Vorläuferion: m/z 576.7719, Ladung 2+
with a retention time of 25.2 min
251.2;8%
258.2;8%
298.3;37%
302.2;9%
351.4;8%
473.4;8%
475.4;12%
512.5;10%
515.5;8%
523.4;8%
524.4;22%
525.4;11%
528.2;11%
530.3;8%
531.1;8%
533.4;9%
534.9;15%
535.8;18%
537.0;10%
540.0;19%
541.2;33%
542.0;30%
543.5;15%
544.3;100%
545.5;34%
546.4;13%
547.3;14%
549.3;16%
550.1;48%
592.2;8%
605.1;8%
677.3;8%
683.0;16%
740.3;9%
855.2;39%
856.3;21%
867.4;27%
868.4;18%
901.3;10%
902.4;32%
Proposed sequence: HLC(cam)EEADIR(+10) (prob. 95%)
PTMs: carbamidomethylation on C3 and a heavy SILAC label on R9
Molecular formula: C40[13C]6H75N11[15N]4O17S
Theoretical neutral mass: 1151.5269 Da
Precursor error: +2.1 ppm
Intensity explained: 22%
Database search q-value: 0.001
Taxon: Homo sapiens
Measured neutral mass: 1151.529 Da
Order not fixed by the main ion series: H1-L2, C3-E4, E5-A6, I8-R9
Annotation:
251.2	b2
298.3	y2
540.0	b4
740.3	b6
855.2	b7
856.3	b7 isotope
902.4	y7

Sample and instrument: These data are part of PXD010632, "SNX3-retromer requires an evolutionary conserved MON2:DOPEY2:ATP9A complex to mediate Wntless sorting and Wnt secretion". Biological source: Homo sapiens. The sample: strain: RPE-1; material: cell lysate; extract: GFP nanotrap immunoprecipitation; silac channels: GFP (light), GFP-SNX3 (medium), GFP-SNX12 (heavy). The peptides result from digestion with trypsin. These are CID spectra acquired on LTQ Orbitrap Velos. Fragment m/z values are accurate only to about 0.5.